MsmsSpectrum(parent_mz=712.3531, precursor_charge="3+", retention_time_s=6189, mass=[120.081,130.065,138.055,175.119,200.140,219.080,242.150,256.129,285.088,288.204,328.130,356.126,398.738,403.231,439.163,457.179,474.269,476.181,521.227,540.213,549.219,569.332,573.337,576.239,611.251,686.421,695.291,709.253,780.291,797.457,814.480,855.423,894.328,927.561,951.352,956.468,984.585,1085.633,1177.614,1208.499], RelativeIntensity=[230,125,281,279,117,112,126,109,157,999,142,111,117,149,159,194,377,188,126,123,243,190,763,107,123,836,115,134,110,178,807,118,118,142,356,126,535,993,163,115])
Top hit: AM[Oxidation]C[Carbamidomethyl]GLC[Carbamidomethyl]ANGVTGLQLVADLR
How sure: near certain, 99%
Also possible: none close
Mods: oxidation on M2, carbamidomethylation on C3 and carbamidomethylation on C6
Chemical formula: C87H151N27O29S3
Monoisotopic mass: 2134.0333 Da
Matched peaks:
- 175.12: y1
- 219.08: b2
- 242.15: internal LQ
- 288.20: y2
- 398.74: y7-H2O++
- 403.23: y3
- 474.27: y4
- 521.23: a5
- 549.22: b5
- 573.34: y5
- 686.42: y6
- 709.25: b6
- 780.29: b7
- 797.46: y7-NH3
- 814.48: y7
- 894.33: b8
- 927.56: y8
- 951.35: b9
- 984.59: y9
- 1085.63: y10
- 1208.50: b12

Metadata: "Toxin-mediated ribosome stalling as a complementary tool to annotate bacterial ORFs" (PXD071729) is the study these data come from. Organism: Mycobacterium tuberculosis H37Rv. The proteins had been digested by trypsin. Spectra were acquired on Orbitrap Eclipse.